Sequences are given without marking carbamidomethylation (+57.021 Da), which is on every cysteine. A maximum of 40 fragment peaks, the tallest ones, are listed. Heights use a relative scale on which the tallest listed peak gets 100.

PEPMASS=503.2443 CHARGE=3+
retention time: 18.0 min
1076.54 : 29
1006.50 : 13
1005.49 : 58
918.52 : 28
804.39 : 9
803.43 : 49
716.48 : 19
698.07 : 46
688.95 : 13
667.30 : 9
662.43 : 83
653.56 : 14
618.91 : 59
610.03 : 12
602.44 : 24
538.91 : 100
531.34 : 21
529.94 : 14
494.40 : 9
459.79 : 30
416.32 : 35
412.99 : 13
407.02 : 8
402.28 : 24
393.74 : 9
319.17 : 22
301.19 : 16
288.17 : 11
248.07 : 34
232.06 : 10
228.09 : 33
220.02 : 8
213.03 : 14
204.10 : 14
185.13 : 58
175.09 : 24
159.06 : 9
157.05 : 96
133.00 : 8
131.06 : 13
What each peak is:
y1+: 175.09
y2+: 288.17
y3+: 416.32
y4+: 531.34
y5+: 602.44
y6+: 716.48
y7+: 803.43
y7++: 402.28
y8+: 918.52
y8++: 459.79
y9+: 1005.49
y10+: 1076.54
y10++: 538.91
y11++: 618.91
y11+++: 412.99
y12++: 662.43
y13++: 698.07
b2+: 185.13
b13++: 667.30
y9-H2O++: 494.40
y10-H2O++: 529.94
y13-H2O++: 688.95
a2+ or y1-H2O+: 157.05
y7+ isotope: 804.39
y9+ isotope: 1006.50
Possible identities:
1) LASCASDSNADKIR: almost certain
Elemental formula: C59H102N20O24S
Calculated monoisotopic mass: 1506.7097 Da
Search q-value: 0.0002
Observed mass: 1506.711 Da
Stretches of unproven order: none

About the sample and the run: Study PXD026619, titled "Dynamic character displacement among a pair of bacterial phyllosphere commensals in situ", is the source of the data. Species listed for the study: Rhizobium sp. Leaf68 and Sphingomonas sp. Leaf257. Proteins were digested with trypsin. Which instrument and fragmentation? Orbitrap Fusion and HCD. MS2 resolution: low (0.5 m/z tolerance).